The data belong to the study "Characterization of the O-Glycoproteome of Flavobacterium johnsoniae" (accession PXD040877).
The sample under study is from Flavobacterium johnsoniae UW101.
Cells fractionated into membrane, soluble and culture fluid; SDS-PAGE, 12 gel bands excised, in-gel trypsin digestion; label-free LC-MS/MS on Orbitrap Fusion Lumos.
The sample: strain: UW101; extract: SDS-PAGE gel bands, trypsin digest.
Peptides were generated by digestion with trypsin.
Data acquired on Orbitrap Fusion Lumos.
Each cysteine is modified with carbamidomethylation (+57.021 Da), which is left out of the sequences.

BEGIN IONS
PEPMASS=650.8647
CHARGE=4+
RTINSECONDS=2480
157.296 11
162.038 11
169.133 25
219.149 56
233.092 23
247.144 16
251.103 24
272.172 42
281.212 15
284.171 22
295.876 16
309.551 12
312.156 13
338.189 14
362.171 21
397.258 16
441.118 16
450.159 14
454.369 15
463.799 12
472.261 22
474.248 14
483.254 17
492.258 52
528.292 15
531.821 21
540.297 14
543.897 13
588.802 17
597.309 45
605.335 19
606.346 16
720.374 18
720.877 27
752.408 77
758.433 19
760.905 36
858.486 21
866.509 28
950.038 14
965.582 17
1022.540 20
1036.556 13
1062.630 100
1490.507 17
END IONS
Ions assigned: 284.171: y(2) | 397.258: y(3) | 866.509: y(7) | 965.582: y(8) | 1062.630: y(9) | 531.821: y(9)²⁺ | 950.038: y(16)²⁺ | 247.144: b(2) | 362.171: b(3) | 858.486: b(7) | 720.374: b(12)²⁺ | 760.905: b(13)-H2O²⁺ | 219.149: a(2) | 720.877: b(12)²⁺ 13C
Candidate: VFDINIRPPHYSVPVINELLHK [90%]
Modifications: none | Elemental formula: C122H190N32O31 | Precursor error: +0.9 ppm | Explained intensity: 39% | Bond coverage: 10 of 21 | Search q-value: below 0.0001 | Protein match: PfkB domain protein (Fjoh_4043, A5FCM4) | Taxon: Flavobacterium johnsoniae